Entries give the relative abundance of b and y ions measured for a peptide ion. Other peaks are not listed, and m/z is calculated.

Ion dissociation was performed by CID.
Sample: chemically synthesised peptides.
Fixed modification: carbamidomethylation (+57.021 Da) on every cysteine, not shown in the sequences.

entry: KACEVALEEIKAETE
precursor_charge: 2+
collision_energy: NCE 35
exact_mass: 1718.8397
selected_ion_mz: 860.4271
mz_values: [577.283,588.281,636.337,659.318,671.855,690.367,736.377,760.861,772.402,786.901,819.409,901.445,948.452,1030.487,1061.536,1132.573,1143.571,1231.642,1271.666,1342.703,1471.746,1520.715,1591.752]
intensity_values: [35,20,15,20,40,25,60,100,45,80,20,30,25,40,25,35,95,10,25,10,5,5,10]
ann: ["y5","b5","b11²⁺","b6","b12²⁺","y6","b13²⁺","y13²⁺","b7","b14²⁺","y7","b8","y8","b9","y9","y10","b10","y11","b11","b12","b13","y13","y14"]

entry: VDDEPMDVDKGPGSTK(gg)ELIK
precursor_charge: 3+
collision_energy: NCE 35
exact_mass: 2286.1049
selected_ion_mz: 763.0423
mz_values: [330.130,459.172,502.324,543.811,572.322,636.370,649.782,687.265,693.883,721.809,743.417,744.461,800.931,802.292,866.451,901.361,914.977,957.923,979.499,1014.465,1016.388,1037.012,1071.007,1086.615,1094.526,1143.637]
intensity_values: [4,5,1,2,1,6,1,2,6,1,6,6,4,2,4,1,100,1,7,2,1,25,2,1,7,2]
ann: ["b3","b4","y4","y9²⁺","y10²⁺","y11²⁺","b12²⁺","b6","y12²⁺","b14²⁺","y13²⁺","y5","y14²⁺","b7","y15²⁺","b8","y16²⁺","b17²⁺","y17²⁺","b18²⁺","b9","y18²⁺","b19²⁺","y9","y19²⁺","y10"]

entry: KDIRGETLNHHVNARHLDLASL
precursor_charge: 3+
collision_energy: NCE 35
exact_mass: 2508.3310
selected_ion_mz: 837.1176
mz_values: [582.810,651.339,673.370,699.378,700.873,757.895,768.425,793.413,871.464,905.987,924.526,939.993,995.563,996.535,999.019,1027.553,1054.049,1109.606,1110.591,1133.612,1146.109,1164.612,1208.675,1345.734]
intensity_values: [20,30,35,10,55,15,10,100,20,5,15,15,10,35,15,15,45,45,35,80,20,25,40,10]
ann: ["b10²⁺","b11²⁺","y12²⁺","b6","b12²⁺","b13²⁺","y7","b14²⁺","b15²⁺","y16²⁺","y8","b16²⁺","y9","b17²⁺","y18²⁺","b9","b18²⁺","y10","b19²⁺","y20²⁺","b20²⁺","b10","y11","y12"]

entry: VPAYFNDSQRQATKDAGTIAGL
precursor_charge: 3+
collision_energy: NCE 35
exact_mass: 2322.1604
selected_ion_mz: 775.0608
mz_values: [260.160,268.166,373.245,431.229,531.314,573.312,578.297,589.783,602.351,651.362,653.812,689.331,692.340,715.392,717.378,739.855,758.908,803.902,807.367,816.421,845.473,861.416,873.442,896.934,925.445,946.977,975.969,1017.557,1022.458,1028.508,1032.511,1064.027,1068.029,1096.540,1112.553,1178.559,1306.617,1377.655]
intensity_values: [5,3,3,5,3,1,5,3,9,8,10,37,19,6,14,16,27,5,13,5,6,27,23,10,15,61,16,5,5,48,90,100,80,38,24,3,3,1]
ann: ["y3","b3","y4","b4","y6","y12²⁺","b5","b10²⁺","y7","y13²⁺","b11²⁺","b12²⁺","b6","y14²⁺","y8","b13²⁺","y15²⁺","b14²⁺","b7","y16²⁺","y9","b15²⁺","y17²⁺","b16²⁺","b17²⁺","y18²⁺","b18²⁺","y11","b9","y19²⁺","b19²⁺","y20²⁺","b20²⁺","b21²⁺","y21²⁺","b10","b11","b12"]

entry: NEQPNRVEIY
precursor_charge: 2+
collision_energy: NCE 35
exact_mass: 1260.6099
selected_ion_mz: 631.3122
mz_values: [182.081,244.093,295.165,372.151,424.208,484.233,509.769,523.276,540.775,574.291,679.377,739.348,838.417,890.473,967.459,1018.532,1080.543]
intensity_values: [2,4,12,11,2,16,5,6,100,2,2,3,7,25,28,5,9]
ann: ["y1","b2","y2","b3","y3","b8²⁺","y8²⁺","y4","b9²⁺","y9²⁺","y5","b6","b7","y7","b8","y8","b9"]

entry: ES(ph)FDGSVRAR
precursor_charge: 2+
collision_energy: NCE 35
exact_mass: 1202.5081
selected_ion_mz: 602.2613
mz_values: [175.119,246.156,294.682,323.193,380.707,402.257,444.117,454.241,479.687,501.326,537.740,559.144,588.358,645.379,760.406,958.367,1029.404,1074.473]
intensity_values: [4,4,2,100,8,5,4,58,2,6,20,24,3,28,2,3,2,2]
ann: ["y1","y2","y5²⁺","y6²⁺","y7²⁺","y3","b3","y8²⁺","b8²⁺","y4","y9²⁺","b4","y5","y6","y7","b8","b9","y9"]

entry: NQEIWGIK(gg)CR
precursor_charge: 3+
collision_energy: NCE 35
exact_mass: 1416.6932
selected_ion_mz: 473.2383
mz_values: [175.119,243.109,289.147,335.150,345.689,372.151,374.200,467.240,485.235,523.782,542.283,577.287,588.303,652.332,671.315,690.372,728.336,747.393,841.420,933.472]
intensity_values: [2,21,24,18,14,8,27,29,4,36,1,33,100,15,6,4,10,7,3,1]
ann: ["y1","b2","y3²⁺","y2","y4²⁺","b3","y5²⁺","y6²⁺","b4","y7²⁺","b8²⁺","y3","y8²⁺","y9²⁺","b5","y4","b6","y5","b7","y6"]

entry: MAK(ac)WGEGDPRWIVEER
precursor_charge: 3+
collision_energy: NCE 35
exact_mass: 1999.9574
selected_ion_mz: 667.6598
mz_values: [304.162,373.190,532.273,542.799,559.270,600.312,616.291,628.823,645.357,693.344,721.855,745.334,814.894,849.409,899.947,917.382,935.466,1084.590]
intensity_values: [3,18,2,100,7,11,2,6,1,3,27,3,51,1,18,35,7,2]
ann: ["y2","b3","y4","y8²⁺","b4","y9²⁺","b5","y10²⁺","y5","y11²⁺","y12²⁺","b6","y13²⁺","b14²⁺","y14²⁺","b8","y15²⁺","y8"]

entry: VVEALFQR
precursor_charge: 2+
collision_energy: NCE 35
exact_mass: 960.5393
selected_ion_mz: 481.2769
mz_values: [175.119,199.144,303.178,328.187,382.208,399.224,431.743,450.246,512.308,563.330,634.367,659.376,763.410,787.435,862.478]
intensity_values: [7,36,15,11,9,13,8,50,24,20,28,6,100,6,2]
ann: ["y1","b2","y2","b3","y6²⁺","b4","y7²⁺","y3","b5","y4","y5","b6","y6","b7","y7"]